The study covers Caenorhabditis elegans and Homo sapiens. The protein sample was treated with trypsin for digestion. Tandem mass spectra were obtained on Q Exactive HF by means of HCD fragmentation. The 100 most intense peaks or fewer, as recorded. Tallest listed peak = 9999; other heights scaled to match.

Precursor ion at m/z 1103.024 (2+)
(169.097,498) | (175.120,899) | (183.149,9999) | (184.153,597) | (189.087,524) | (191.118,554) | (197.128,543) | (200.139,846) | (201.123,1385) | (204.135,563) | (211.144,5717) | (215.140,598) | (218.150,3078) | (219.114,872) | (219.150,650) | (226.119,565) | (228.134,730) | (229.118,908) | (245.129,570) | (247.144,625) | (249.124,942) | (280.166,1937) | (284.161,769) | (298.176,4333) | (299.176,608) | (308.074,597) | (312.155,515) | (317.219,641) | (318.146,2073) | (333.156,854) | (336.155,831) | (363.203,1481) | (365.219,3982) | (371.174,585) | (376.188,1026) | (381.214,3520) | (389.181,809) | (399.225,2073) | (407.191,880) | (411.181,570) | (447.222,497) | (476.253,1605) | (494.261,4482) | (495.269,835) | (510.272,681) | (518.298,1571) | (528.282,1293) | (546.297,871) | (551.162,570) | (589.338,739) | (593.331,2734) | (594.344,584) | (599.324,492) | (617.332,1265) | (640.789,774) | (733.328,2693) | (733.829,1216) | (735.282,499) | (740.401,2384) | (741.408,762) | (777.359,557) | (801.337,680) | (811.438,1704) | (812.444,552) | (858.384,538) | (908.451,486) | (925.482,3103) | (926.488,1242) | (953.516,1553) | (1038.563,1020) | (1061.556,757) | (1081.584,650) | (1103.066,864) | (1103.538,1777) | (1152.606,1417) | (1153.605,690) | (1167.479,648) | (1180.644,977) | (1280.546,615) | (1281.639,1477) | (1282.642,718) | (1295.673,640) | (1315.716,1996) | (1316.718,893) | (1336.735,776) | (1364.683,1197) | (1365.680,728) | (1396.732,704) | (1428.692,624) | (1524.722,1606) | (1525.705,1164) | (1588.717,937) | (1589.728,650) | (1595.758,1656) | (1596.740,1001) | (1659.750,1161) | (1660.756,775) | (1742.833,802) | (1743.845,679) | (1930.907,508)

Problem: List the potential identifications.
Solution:
1. PISTFAC[+57.0215]M[+15.9949]ENINAFVEFAK	99%

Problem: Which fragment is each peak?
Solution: 183.15 [a2]; 211.14 [b2]; 494.26 [y4]; 298.18 [b3]; 365.22 [y3]; 381.21 [b4-H2O]; 925.48 [y8]; 218.15 [y2]; 593.33 [y5]; 740.40 [y6]; 318.15 [internal STF-H2O]; 399.23 [b4]; 280.17 [b3-H2O]; 811.44 [y7]; 1595.76 [y14-CH4SO]; 1524.72 [y13-CH4SO]; 476.25 [y4-H2O]; 518.30 [a5]; 1281.64 [y11]; 1152.61 [y10]; 201.12 [y2-NH3]; 528.28 [b5-H2O]; 617.33 [b6]; 926.49 [y8 iso1]; 1364.68 [y12-CH4SO]; 1659.75 [y14]; 376.19 [internal FVE]; 1038.56 [y9]; 249.12 [internal TF]; 1588.72 [y13]; 229.12 [internal VE]; 407.19 [internal STFA]; 219.11 [internal FA]; 546.30 [b5]; 333.16 [internal NAF]; 200.14 [y2-H2O]; 495.27 [y4 iso1]; 336.16 [internal STF]; 1742.83 [y15-CH4SO]; 1660.76 [y14 iso1]; 741.41 [y6 iso1]; 589.34 [a6]; 228.13 [internal NI]; 1365.68 [y12-CH4SO iso1]; 1282.64 [y11 iso1]; 1153.61 [y10 iso1]; 1743.85 [y15-CH4SO iso1]; 219.15 [internal FV-CO]; 1589.73 [y13 iso1]; 1167.48 [b10]; 247.14 [internal FV]; 1428.69 [y12]; 184.15 [a2 iso1]; 308.07 [internal C[+57.0215]M[+15.9949]]; 551.16 [internal C[+57.0215]M[+15.9949]EN]; 777.36 [b7]; 191.12 [internal FA-CO]; 812.44 [y7 iso1]; 189.09 [internal ST]; 1930.91 [y17-CH4SO]; 447.22 [internal AFVE]; 599.32 [b6-H2O]; 908.45 [y8-NH3]